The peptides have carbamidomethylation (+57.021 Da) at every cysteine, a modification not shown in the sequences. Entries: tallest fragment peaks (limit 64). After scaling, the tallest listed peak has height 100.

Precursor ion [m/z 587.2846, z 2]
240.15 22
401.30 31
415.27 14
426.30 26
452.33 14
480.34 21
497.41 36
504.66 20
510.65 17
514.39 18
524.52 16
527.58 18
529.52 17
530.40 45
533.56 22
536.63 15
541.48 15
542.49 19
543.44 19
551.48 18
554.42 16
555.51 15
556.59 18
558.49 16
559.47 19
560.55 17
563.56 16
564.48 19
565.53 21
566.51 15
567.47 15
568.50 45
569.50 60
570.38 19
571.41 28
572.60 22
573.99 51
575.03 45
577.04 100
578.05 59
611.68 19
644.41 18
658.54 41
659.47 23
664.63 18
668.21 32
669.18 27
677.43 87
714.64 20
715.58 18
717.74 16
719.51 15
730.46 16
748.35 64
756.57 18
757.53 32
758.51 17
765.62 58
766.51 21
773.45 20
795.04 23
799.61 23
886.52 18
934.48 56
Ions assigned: y3 +PER (401.30), y4 +E (530.40), y5 +F (677.43), y6 +A (748.35), y7 +W (934.48), b2 +[Delta:H(2)C(2)]-VN (240.15), b3 +W (426.30), b4 +A (497.41), b5 +F (644.41), b6 +E (773.45), y6-H2O (730.46), b4-NH3 (480.34)
Candidate: [Delta:H(2)C(2)]-VNWAFEPER
Confidence in the match: good
Mass error: -5.8 ppm
Explained intensity: 25%
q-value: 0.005
Observed mass: 1172.555 Da
Order taken from the database: V1-N2, P7-R9

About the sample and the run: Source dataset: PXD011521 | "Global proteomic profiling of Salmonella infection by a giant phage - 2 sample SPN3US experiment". The study profiles the proteome of Salmonella enterica serovar Typhimurium cells infected with the giant phage SPN3US. It compares them with an uninfected culture at 20 minutes post infection. Each sample's gel lane was cut into six slices that were analysed separately. The peptides come from proteins digested with trypsin. For these measurements the instrument was LTQ Orbitrap Velos. Fragment tolerance: 0.5 m/z.